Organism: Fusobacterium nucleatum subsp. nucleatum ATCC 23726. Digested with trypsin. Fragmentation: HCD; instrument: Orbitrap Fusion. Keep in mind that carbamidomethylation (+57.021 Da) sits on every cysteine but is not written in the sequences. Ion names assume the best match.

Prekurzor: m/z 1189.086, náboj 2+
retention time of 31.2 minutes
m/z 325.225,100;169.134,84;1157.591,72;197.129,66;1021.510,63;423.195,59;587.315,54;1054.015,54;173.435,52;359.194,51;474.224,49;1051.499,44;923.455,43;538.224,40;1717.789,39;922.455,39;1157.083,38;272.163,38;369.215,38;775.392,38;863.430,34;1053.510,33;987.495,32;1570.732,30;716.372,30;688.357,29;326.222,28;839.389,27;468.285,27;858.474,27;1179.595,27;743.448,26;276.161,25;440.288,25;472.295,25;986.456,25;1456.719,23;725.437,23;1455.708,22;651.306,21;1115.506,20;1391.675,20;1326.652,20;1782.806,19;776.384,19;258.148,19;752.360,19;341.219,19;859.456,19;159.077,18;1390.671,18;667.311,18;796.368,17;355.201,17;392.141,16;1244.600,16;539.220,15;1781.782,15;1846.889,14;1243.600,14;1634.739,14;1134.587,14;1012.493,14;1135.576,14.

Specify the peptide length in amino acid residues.
Number of residues: 20.

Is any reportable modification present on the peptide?
Yes, list oxidation on M18.

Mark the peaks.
{"b_2": 159.077, "y_2-18": 258.148, "b_3": 272.163, "y_2": 276.161, "int(PVK)": 325.225, "a_4": 341.219, "y_3-64": 359.194, "b_4": 369.215, "y_3": 423.195, "a_5": 440.288, "b_5": 468.285, "int(PVKF)": 472.295, "y_4-64": 474.224, "y_4": 538.224, "int(FDEF)": 539.220, "y_5": 651.306, "y_6-64": 688.357, "b_7-18": 725.437, "b_7": 743.448, "y_6": 752.360, "y_7-64": 775.392, "y_7": 839.389, "b_8": 858.474, "y_8-64": 922.455, "y_8-64 isotope": 923.455, "y_8": 986.456, "y_17-64^2": 1021.510, "b_18^2": 1051.499, "y_17^2": 1053.510, "y_17^2 isotope": 1054.015, "y_9": 1115.506, "b_10": 1134.587, "y_10-64": 1179.595, "y_10": 1243.600, "y_10 isotope": 1244.600, "y_11": 1390.671, "y_11 isotope": 1391.675, "y_12-64": 1455.708, "y_12-64 isotope": 1456.719, "y_13-64": 1570.732, "y_13": 1634.739, "y_14": 1781.782}

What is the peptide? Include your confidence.
TGLPVKFDEFKEFSTLDM(ox)EK (confidence 99%)

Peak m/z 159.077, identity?
At m/z 159.077: b_2, corresponding to the first 2 residues (TG), charge 1+.

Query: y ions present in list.
y2, y3, y4, y5, y6, y7, y8, y9, y10, y11, y13, y14 and y17.

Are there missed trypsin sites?
The count is 2, after K6 and K11.